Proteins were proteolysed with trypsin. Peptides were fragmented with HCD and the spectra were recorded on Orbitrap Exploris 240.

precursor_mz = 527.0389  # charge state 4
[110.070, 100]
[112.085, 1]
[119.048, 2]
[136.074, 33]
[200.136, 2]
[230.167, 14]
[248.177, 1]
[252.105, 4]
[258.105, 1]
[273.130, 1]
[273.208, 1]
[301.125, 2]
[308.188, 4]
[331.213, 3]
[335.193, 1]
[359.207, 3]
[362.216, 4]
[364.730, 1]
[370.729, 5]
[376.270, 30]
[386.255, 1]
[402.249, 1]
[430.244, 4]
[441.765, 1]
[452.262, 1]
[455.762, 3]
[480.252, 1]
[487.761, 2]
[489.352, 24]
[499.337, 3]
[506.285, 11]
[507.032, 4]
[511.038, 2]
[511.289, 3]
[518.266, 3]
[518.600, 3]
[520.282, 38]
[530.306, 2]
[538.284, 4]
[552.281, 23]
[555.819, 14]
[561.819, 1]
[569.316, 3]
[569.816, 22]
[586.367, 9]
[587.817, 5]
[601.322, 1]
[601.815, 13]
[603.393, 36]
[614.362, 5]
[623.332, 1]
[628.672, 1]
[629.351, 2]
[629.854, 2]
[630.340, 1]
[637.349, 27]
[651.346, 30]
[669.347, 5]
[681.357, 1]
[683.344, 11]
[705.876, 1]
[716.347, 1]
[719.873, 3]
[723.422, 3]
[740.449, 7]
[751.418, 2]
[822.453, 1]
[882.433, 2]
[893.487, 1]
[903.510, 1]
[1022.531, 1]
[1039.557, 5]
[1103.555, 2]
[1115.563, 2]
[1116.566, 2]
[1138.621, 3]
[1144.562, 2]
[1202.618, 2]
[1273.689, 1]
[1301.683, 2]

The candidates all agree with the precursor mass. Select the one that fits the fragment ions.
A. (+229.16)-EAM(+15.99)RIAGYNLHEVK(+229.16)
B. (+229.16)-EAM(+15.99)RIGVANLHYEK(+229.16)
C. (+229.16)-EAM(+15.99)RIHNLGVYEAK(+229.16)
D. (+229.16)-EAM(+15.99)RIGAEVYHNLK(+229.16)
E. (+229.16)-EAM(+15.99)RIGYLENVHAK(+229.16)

D, which is (+229.16)-EAM(+15.99)RIGAEVYHNLK(+229.16).

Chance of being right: 0.99
Fragment annotation: 376.270 [y1], 489.352 [y2], 603.393 [y3], 740.449 [y4], 370.729 [y4 2+], 903.510 [y5], 452.262 [y5 2+], 630.340 [y9 2+], 359.207 [b1], 430.244 [b2], 487.761 [b7 2+], 1103.555 [b8], 552.281 [b8 2+], 1202.618 [b9], 601.815 [b9 2+], 683.344 [b10 2+], 586.367 [y3-NH3], 723.422 [y4-NH3], 362.216 [y4-NH3 2+], 716.347 [b4-NH3], 1039.557 [b8-CH4SO], 1138.621 [b9-CH4SO], 1301.683 [b10-CH4SO], 331.213 [a1], 402.249 [a2], 511.038 [precursor-CH4SO 4+], 252.105 [internal-HN], 258.105 [internal-GAE], 273.130 [internal-YH-CO], 301.125 [internal-YH], 110.070 [immonium H], 112.085 [immonium R-NH3], 136.074 [immonium Y], 230.167 [cleaved tag], 511.289 [precursor-CH4SO 4+ isotope]